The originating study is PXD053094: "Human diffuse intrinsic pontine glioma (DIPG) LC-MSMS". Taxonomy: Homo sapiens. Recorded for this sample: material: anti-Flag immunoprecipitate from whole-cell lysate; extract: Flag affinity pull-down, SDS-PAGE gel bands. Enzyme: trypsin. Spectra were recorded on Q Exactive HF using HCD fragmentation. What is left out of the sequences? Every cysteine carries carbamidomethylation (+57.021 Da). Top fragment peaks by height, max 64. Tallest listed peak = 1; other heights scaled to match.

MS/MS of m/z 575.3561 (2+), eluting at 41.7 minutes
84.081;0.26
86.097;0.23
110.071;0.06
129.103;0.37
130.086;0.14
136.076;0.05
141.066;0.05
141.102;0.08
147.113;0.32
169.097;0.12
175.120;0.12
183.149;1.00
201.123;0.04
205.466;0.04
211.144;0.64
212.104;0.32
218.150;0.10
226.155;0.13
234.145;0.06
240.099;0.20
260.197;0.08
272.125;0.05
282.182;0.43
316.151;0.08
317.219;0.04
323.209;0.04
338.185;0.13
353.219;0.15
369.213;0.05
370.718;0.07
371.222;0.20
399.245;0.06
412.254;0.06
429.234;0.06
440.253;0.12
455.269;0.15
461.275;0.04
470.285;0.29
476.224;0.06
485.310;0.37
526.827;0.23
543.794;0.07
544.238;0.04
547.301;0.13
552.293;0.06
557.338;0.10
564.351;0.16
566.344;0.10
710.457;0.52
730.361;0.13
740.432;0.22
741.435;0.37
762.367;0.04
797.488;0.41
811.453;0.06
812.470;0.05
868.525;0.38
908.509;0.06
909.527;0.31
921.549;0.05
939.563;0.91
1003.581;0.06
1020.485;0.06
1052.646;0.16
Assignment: PLAASPKPAGLK
How sure: confident, 99%
Close rivals: none
PTMs: none; Matched intensity: 68%; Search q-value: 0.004; Source protein: Microtubule-associated protein 1B (MAP1B, P46821); Residues: 2267-2278; Order not shown by the fragments: P6-K7, P8-A9
Annotation:
- a2, 183.15
- y10, 939.56
- b2, 211.14
- y7, 710.46
- b3, 282.18
- y8, 797.49
- y9, 868.53
- y1-18, 129.10
- y5, 485.31
- y1, 147.11
- y10(2+), 470.29
- immonium K-17, 84.08
- immonium L/I, 86.10
- y11(2+), 526.83
- int PKPAGL, 564.35
- y11, 1052.65
- b4, 353.22
- y1-17, 130.09
- int PK, 226.16
- int PA, 169.10
- b5, 440.25
- parent-18(2+), 566.34
- int PA-28, 141.10
- y2, 260.20
- a5, 412.25
- y8(2+), 399.25
- y10-18, 921.55
- int PKP, 323.21
- y10-18(2+), 461.28
- y3, 317.22